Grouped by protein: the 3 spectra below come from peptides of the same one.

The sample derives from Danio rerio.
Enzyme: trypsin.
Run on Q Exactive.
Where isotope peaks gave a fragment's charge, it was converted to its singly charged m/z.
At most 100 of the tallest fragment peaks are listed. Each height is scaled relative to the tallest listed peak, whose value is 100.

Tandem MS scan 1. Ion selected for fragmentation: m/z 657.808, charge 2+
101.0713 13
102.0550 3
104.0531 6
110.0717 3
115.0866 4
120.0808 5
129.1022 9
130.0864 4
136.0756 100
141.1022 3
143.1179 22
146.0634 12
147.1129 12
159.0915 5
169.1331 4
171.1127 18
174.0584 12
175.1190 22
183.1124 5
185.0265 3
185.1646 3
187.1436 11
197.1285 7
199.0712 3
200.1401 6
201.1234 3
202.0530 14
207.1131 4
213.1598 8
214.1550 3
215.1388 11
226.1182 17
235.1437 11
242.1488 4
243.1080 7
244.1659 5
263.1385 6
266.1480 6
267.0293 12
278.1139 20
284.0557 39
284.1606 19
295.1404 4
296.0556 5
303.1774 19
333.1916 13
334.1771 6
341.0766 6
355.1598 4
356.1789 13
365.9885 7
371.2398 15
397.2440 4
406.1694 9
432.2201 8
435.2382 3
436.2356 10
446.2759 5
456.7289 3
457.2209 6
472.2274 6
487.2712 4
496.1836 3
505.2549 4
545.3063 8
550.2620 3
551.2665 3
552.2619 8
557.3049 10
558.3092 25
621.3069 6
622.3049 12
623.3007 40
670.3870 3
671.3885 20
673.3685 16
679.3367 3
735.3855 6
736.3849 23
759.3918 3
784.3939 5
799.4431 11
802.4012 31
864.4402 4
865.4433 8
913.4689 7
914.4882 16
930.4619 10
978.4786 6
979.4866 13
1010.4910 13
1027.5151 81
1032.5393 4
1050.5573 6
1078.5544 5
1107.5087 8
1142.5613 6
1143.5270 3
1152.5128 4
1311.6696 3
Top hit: [Acetyl]-MNPQEQLEQR, probability 0.99
Matched peaks: 175.1190 (y1+), 303.1774 (y2+), 432.2201 (y3+), 545.3063 (y4+), 673.3685 (y5+), 802.4012 (y6+), 930.4619 (y7+), 1027.5151 (y8+), 174.0584 (b1+), 784.3939 (y6-H2O+), 456.7289 (y7-H2O++), 457.2209 (y7-NH3++), 1010.4910 (y8-NH3+), 505.2549 (y8-H2O++), 496.1836 (b4-NH3+), 146.0634 (a1+), 355.1598 (internal PQE), 101.0713 (Q immonium), 102.0550 (E immonium), 104.0531 (M immonium)

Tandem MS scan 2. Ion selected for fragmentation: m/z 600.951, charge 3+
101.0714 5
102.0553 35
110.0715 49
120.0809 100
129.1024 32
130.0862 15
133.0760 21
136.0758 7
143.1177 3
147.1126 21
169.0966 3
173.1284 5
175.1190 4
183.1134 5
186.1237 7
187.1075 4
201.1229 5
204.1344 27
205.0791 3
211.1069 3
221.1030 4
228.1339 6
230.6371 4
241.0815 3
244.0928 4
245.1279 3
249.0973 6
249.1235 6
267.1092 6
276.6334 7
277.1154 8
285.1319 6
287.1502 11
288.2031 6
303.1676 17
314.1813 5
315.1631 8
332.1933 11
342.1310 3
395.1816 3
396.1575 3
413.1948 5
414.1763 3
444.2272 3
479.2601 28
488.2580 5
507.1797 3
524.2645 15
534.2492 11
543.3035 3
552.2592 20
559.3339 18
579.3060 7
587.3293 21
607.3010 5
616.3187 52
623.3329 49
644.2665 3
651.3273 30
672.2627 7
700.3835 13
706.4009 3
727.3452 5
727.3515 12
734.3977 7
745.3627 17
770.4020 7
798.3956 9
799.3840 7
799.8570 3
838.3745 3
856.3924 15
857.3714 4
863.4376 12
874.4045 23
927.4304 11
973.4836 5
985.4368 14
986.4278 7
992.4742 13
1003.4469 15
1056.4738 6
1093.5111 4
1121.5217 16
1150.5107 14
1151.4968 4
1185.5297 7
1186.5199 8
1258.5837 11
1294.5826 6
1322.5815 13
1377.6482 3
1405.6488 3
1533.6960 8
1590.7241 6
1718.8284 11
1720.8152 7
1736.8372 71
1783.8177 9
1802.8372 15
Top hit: FRM[Oxidation]TVFEEEHFQGK, probability 0.99
Matched peaks: 147.1126 (y1+), 204.1344 (y2+), 332.1933 (y3+), 479.2601 (y4+), 616.3187 (y5+), 745.3627 (y6+), 874.4045 (y7+), 1003.4469 (y8+), 1150.5107 (y9+), 552.2592 (b4+), 276.6334 (b4++), 651.3273 (b5+), 798.3956 (b6+), 927.4304 (b7+), 1056.4738 (b8+), 1185.5297 (b9+), 1322.5815 (b10+), 129.1024 (y1-H2O+), 130.0862 (y1-NH3+), 186.1237 (y2-H2O+), 187.1075 (y2-NH3+), 314.1813 (y3-H2O+), 315.1631 (y3-NH3+), 727.3515 (y6-H2O+), 856.3924 (y7-H2O+), 857.3714 (y7-NH3+), 985.4368 (y8-H2O+), 986.4278 (y8-NH3+), 287.1502 (b2-NH3+), 488.2580 (b4-CH4SO+), 534.2492 (b4-H2O+), 587.3293 (b5-CH4SO+), 734.3977 (b6-CH4SO+), 863.4376 (b7-CH4SO+), 1121.5217 (b9-CH4SO+), 1258.5837 (b10-CH4SO+), 1405.6488 (b11-CH4SO+), 1590.7241 (b13-CH4SO+), 524.2645 (a4+), 623.3329 (a5+), 770.4020 (a6+), 1294.5826 (a10+), 173.1284 (internal TV-CO), 183.1134 (internal TV-H2O), 201.1229 (internal TV), 249.0973 (internal EH-H2O), 249.1235 (internal FE-CO), 267.1092 (internal EH), 277.1154 (internal FE), 285.1319 (internal HF), 413.1948 (internal HFQ), 414.1763 (internal EHF), 101.0714 (Q immonium), 102.0553 (E immonium), 110.0715 (H immonium), 120.0809 (F immonium)

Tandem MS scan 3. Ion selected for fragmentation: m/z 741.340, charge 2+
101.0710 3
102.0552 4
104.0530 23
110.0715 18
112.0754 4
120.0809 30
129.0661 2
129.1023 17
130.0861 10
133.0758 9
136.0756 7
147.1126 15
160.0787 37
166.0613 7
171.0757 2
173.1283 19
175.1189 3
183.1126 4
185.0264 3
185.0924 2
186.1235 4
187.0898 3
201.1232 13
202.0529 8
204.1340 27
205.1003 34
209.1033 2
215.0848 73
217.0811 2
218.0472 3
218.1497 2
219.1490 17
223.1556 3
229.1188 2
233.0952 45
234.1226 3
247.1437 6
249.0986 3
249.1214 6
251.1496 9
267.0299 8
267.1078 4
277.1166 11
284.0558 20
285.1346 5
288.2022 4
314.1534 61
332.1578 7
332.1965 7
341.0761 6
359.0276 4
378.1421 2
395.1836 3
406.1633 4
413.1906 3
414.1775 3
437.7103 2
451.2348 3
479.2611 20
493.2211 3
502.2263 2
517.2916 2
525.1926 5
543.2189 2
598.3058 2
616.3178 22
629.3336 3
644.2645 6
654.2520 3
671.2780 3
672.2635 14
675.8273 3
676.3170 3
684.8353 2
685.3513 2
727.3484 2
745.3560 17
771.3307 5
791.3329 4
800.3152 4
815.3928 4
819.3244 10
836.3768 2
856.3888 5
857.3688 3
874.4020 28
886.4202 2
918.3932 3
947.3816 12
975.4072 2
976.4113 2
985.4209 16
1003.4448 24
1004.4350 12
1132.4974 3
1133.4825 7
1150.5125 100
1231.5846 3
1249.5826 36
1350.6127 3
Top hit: MTVFEEEHFQGK, probability 0.99
Matched peaks: 147.1126 (y1+), 204.1340 (y2+), 332.1965 (y3+), 479.2611 (y4+), 616.3178 (y5+), 745.3560 (y6+), 874.4020 (y7+), 437.7103 (y7++), 1003.4448 (y8+), 502.2263 (y8++), 1150.5125 (y9+), 1249.5826 (y10+), 233.0952 (b2+), 129.1023 (y1-H2O+), 130.0861 (y1-NH3+), 186.1235 (y2-H2O+), 727.3484 (y6-H2O+), 856.3888 (y7-H2O+), 857.3688 (y7-NH3+), 493.2211 (y8-H2O++), 1133.4825 (y9-NH3+), 1231.5846 (y10-H2O+), 215.0848 (b2-H2O+), 314.1534 (b3-H2O+), 205.1003 (a2+), 173.1283 (internal TV-CO), 183.1126 (internal TV-H2O), 201.1232 (internal TV), 219.1490 (internal VF-CO), 247.1437 (internal VF), 249.0986 (internal EH-H2O), 249.1214 (internal FE-CO), 267.1078 (internal EH), 277.1166 (internal FE), 285.1346 (internal HF), 406.1633 (internal FEE), 413.1906 (internal HFQ), 414.1775 (internal EHF), 525.1926 (internal EEEH), 543.2189 (internal EEHF), 101.0710 (Q immonium), 102.0552 (E immonium), 104.0530 (M immonium), 110.0715 (H immonium), 120.0809 (F immonium)

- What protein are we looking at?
  Beta-crystallin A2 (cryba2b, Q45FX9).

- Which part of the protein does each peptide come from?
  MNPQEQLEQR (1-10), FRMTVFEEEHFQGK (13-26), MTVFEEEHFQGK (15-26).

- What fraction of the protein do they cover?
  Covered: 24 of 197 residues = 12%.